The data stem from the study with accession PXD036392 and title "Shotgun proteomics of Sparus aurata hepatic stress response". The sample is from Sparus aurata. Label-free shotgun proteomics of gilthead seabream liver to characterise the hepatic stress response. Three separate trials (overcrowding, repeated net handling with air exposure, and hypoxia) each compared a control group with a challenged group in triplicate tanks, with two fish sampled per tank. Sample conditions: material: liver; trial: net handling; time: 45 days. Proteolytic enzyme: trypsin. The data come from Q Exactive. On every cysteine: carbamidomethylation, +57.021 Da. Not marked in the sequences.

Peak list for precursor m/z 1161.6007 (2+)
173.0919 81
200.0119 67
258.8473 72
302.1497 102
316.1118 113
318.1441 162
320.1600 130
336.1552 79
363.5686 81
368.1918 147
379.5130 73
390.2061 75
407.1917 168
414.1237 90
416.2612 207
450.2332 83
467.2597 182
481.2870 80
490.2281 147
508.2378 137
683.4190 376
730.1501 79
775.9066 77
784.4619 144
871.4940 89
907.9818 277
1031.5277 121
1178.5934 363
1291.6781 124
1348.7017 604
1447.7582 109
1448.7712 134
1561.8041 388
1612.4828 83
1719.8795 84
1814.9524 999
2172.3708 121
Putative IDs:
1) STFATPGVNVGLFCSTPAVAIGR | 0.99
Molecular formula: C103H164N28O31S; Error: +1.3 ppm; Intensity explained: 82%; Bond coverage: 13 of 22; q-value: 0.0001; Protein match: Enoyl-CoA hydratase domain-containing protein 3, mitochondrial (ECHDC3, A0A671XYS3); Species: Sparus aurata; Stretches of unproven order: S1-F3, P6-V8, P17-V19, A20-R23
Peak labels: 173.09 is int(AT) | 302.15 is int(TFA-18) | 318.14 is b3-18 | 320.16 is int(TFA) | 336.16 is b3 | 368.19 is int(PGVN) | 407.19 is b4 | 416.26 is y4 | 467.26 is int(PGVNV) | 490.23 is b5-18 | 508.24 is b5 | 683.42 is y7 | 784.46 is y8 | 871.49 is y9 | 907.98 is y18^2 | 1031.53 is b11 | 1178.59 is y11 | 1291.68 is b13 | 1348.70 is y13 | 1447.76 is y14 | 1448.77 is y14 13C | 1561.80 is y15 | 1814.95 is y18